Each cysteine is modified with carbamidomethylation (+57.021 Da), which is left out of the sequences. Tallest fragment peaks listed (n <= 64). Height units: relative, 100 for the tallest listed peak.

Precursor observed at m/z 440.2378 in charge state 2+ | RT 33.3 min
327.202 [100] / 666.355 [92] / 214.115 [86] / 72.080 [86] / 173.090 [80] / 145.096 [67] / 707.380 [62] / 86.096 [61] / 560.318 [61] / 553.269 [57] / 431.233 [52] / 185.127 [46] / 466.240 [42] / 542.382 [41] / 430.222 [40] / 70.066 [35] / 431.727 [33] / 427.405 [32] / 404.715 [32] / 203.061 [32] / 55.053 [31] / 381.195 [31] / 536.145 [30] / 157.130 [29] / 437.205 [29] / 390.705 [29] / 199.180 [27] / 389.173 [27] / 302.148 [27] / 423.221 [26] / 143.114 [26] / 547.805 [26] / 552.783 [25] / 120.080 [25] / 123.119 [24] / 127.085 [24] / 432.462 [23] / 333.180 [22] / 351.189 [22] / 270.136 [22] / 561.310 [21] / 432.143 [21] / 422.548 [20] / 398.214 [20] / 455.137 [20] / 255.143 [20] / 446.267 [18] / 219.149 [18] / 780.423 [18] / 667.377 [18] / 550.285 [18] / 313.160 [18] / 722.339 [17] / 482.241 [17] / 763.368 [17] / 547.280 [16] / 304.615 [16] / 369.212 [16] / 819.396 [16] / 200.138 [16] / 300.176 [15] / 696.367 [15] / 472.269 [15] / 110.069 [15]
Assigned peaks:
466.240,y4
553.269,y5
666.355,y6
390.705,y7^2+
214.115,b2
327.202,b3
763.368,y7-17
431.233,p-18^2+
431.727,p-17^2+
72.080,imm. V
86.096,imm. L/I
120.080,imm. F
Peptide call: VNLSGSFR - likely; or ATFNLSAR - long shot
More than one peptide fits the precursor and some of the fragments.

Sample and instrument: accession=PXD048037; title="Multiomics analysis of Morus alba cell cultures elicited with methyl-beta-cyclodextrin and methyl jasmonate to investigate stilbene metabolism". Sample organism: Morus alba. The sample: material: suspension culture cells; extract: total protein, phenol extraction, tryptic digest. The peptides result from digestion with trypsin. Peptides were fragmented with CID and the spectra were recorded on 6550 iFunnel Q-TOF LC/MS.